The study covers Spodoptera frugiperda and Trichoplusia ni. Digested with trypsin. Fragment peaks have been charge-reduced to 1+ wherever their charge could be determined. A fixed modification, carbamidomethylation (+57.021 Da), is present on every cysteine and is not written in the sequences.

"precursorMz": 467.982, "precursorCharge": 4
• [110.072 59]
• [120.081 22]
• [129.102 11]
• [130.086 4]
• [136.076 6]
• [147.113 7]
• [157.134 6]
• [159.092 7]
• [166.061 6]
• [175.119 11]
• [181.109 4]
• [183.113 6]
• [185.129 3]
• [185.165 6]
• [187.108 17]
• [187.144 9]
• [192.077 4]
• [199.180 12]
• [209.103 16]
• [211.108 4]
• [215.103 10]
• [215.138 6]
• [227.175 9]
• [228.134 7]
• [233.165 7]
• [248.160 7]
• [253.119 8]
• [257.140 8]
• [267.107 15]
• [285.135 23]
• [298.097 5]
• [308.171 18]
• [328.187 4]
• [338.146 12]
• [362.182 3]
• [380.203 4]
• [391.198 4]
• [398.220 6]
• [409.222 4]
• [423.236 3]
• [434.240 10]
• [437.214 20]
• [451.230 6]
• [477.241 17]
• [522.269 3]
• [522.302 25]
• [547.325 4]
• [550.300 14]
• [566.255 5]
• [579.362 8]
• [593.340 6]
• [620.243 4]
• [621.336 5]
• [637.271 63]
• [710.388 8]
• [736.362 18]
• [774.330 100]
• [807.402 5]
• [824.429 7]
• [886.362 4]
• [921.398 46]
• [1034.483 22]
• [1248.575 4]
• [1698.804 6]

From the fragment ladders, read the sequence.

The uncharged mass of the precursor at m/z 467.982 (4+) is 1867.899 Da.

y series | from C-terminus | start H2O + H+ (19.018):
y1 175.119: +156.101 = R
y(n) 477.241: +302.122 = residues not identified by this step
y(n) 637.271: +160.030 = C(+57.02)
y(n) 774.330: +137.059 = H
y(n) 921.398: +147.068 = F
y(n) 1034.483: +113.085 = L/I
y(n) 1248.575: +214.092 = a gap (could be D + V, in either order)
y(n) 1698.804: +450.229 = residues not identified by this step
The whole peptide (MH+) lies 170.10 above the last y ion, matching a gap (could be A + V, or G + L/I, in either order)

Stepping through the b ions from the N-terminus, beginning from a proton (1.007):
b(n) 308.171: +307.164 = residues not identified by this step
b(n) 437.214: +129.043 = E
b(n) 550.300: +113.086 = L/I
b(n) 621.336: +71.036 = A
b(n) 736.362: +115.026 = D

The complement of y 1698.804 lies 137.06 from b 308.171: H
The complement of y 1034.483 lies 99.07 from b 736.362: V

Combined: {170.10}HELADVLFHC{302.122}R. These steps give only the mass of each gap. Mass does not tell L from I, so L stands for either.

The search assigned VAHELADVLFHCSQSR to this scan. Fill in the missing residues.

170.10 Da is VA, whose residues add up to 170.106.
302.122 Da is SQS, whose residues add up to 302.123.
Its calculated mass is 1867.900 Da, and the precursor gives 1867.899.

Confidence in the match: 0.99
Identified fragments:
ion	m/z
immonium H	110.07
immonium F	120.08
internal LA-CO	157.13
y1	175.12
internal AH-CO	181.11
internal LA	185.13
internal DV-CO	187.11
internal AH	209.10
internal DV	215.10
internal FH-CO	257.14
internal HE	267.11
internal FH	285.14
internal HC	298.10
b3	308.17
internal DVL	328.19
internal AHE	338.15
internal LFH	398.22
a4	409.22
b4	437.21
internal AHEL	451.23
y4	477.24
a5	522.30
b5	550.30
a6	593.34
y5-NH3	620.24
b6	621.34
y5	637.27
b7	736.36
y6	774.33
y7	921.40
y8	1034.48
y10	1248.58
y14	1698.80